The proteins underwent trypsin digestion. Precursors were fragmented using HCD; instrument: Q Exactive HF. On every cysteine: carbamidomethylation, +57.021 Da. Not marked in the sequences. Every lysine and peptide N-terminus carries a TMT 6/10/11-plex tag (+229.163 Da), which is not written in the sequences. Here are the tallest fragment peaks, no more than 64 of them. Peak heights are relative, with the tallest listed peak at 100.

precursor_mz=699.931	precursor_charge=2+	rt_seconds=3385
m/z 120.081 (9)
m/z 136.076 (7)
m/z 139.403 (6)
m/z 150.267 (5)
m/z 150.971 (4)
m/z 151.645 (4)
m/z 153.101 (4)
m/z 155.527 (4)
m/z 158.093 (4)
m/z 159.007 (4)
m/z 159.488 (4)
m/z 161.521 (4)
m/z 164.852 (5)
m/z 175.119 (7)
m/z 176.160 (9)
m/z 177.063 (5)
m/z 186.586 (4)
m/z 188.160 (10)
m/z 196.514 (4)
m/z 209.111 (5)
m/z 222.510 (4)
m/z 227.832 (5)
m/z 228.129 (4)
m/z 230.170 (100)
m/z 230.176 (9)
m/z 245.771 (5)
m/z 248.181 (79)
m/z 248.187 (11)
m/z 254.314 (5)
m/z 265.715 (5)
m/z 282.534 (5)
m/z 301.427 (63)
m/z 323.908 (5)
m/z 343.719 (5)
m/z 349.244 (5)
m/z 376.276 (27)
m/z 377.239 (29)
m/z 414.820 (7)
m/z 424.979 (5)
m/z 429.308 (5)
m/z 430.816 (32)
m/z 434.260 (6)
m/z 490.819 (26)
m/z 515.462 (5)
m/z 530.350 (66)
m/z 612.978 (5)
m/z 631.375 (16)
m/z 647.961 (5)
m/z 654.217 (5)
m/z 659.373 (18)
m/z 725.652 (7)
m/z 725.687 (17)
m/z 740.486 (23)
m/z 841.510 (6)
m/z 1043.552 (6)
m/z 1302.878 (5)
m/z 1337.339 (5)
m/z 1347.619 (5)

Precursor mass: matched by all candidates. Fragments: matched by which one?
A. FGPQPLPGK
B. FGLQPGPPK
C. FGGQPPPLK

FGPQPLPGK, option A. For the b and y ions, the match counts are 6 for A, 3 for B and 3 for C.

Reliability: probable
Fragment matches: 120.081 -> Imm-F; 230.170 -> whole tag; 349.244 -> a1; 376.276 -> y1; 377.239 -> b1; 434.260 -> b2; 530.350 -> y3; 631.375 -> a4; 659.373 -> b4; 740.486 -> y5